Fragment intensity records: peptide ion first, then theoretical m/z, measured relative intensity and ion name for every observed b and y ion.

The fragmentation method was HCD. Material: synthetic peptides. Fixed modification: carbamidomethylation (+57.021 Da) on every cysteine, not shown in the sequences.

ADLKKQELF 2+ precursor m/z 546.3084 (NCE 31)
• 166.086/72 y1
• 187.071/33 b2
• 279.170/34 y2
• 407.227/15 b7++
• 428.250/19 b4
• 453.276/100 y7++
• 463.769/37 b8++
• 510.790/26 y8++
• 664.366/29 y5
• 792.461/38 y6
• 813.446/32 b7
• 905.545/18 y7
• 926.531/28 b8

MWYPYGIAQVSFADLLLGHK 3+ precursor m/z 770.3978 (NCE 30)
• 147.113/19 y1
• 318.127/100 b2
• 341.193/20 y3
• 454.277/7 y4
• 481.190/8 b3
• 567.361/7 y5
• 680.445/9 y6
• 784.943/7 y15++
• 795.472/8 y7
• 866.509/22 y8
• 915.001/57 y17++
• 996.533/37 y18++
• 1013.578/20 y9
• 1100.610/49 y10
• 1199.678/22 y11
• 1327.737/7 y12
• 1398.774/21 y13

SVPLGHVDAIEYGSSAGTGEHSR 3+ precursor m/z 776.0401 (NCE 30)
• 175.119/19 y1
• 187.108/30 b2
• 200.109/5 y3++
• 262.151/18 y2
• 284.160/11 b3
• 293.141/6 y5++
• 343.664/7 y6++
• 372.175/20 y7++
• 397.245/4 b4
• 399.210/18 y3
• 407.694/16 y8++
• 451.210/18 y9++
• 494.726/15 y10++
• 523.237/20 y11++
• 528.253/9 y4
• 559.796/6 b11++
• 585.274/36 y5
• 591.325/4 b6
• 604.768/16 y12++
• 669.289/9 y13++
• 686.322/24 y6
• 713.354/4 b14++
• 743.343/100 y7
• 814.380/52 y8
• 876.457/14 b9
• 901.412/47 y9
• 936.927/8 y18++
• 965.438/16 y19++
• 988.444/29 y10
• 1045.466/62 y11
• 1070.506/41 y21++
• 1118.584/36 b11
• 1208.529/25 y12
• 1337.572/14 y13
• 1521.693/5 y15

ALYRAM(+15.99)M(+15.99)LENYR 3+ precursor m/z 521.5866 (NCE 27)
• 175.119/1 y1
• 185.128/11 b2
• 252.650/1 b4++
• 288.169/1 b5++
• 338.182/1 y2
• 347.680/1 y5++
• 348.192/1 b3
• 361.686/3 b6++
• 421.197/1 y6++
• 435.204/5 b7++
• 452.225/7 y3
• 491.746/1 b8++
• 494.715/1 y7++
• 504.293/1 b4
• 530.234/1 y8++
• 556.267/1 b9++
• 575.330/1 b5
• 581.268/13 y4
• 608.284/7 y9++
• 689.816/100 y10++
• 694.352/5 y5
• 694.820/1 b11++
• 722.365/3 b6
• 746.358/10 y11++
• 841.387/2 y6
• 869.401/2 b7
• 982.485/1 b8
• 1059.460/1 y8

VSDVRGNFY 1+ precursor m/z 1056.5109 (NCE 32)
• 187.108/1 b2
• 302.135/7 b3
• 557.304/11 b5
• 656.315/4 y5
• 728.369/2 b7
• 755.383/100 y6
• 870.410/4 y7
• 875.437/4 b8

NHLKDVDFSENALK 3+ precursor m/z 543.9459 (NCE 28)
• 147.113/29 y1
• 252.109/47 b2
• 260.197/10 y2
• 304.661/5 b5++
• 331.179/2 y6++
• 331.234/5 y3
• 354.195/20 b6++
• 365.193/12 b3
• 404.714/19 y7++
• 411.709/59 b7++
• 445.277/14 y4
• 462.227/2 y8++
• 485.243/18 b8++
• 493.288/2 b4
• 511.761/2 y9++
• 528.759/2 b9++
• 574.320/34 y5
• 593.280/6 b10++
• 608.315/14 b5
• 633.322/13 y11++
• 650.302/15 b11++
• 661.352/100 y6
• 685.820/25 b12++
• 689.864/48 y12++
• 707.383/13 b6
• 758.394/6 y13++
• 808.420/71 y7
• 822.410/19 b7
• 923.447/41 y8
• 969.479/2 b8
• 1022.515/5 y9
• 1137.542/7 y10

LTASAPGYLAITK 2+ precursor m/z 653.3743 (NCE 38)
• 147.113/11 y1
• 215.139/50 b2
• 248.160/34 y2
• 286.176/8 b3
• 361.245/17 y3
• 373.208/6 b4
• 431.755/29 y8++
• 432.282/39 y4
• 444.245/3 b5
• 545.366/19 y5
• 708.429/9 y6
• 765.451/22 y7
• 862.503/100 y8
• 933.540/14 y9
• 945.504/1 b10
• 1020.572/16 y10
• 1091.609/13 y11
• 1192.657/3 y12

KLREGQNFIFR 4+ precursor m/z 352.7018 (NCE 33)
• 175.119/46 y1
• 292.679/4 b5++
• 322.187/100 y2
• 348.695/5 y5++
• 356.709/5 b6++
• 413.730/16 b7++
• 435.271/40 y3
• 487.264/4 b8++
• 582.340/2 y4
• 712.410/8 b6
• 826.453/8 b7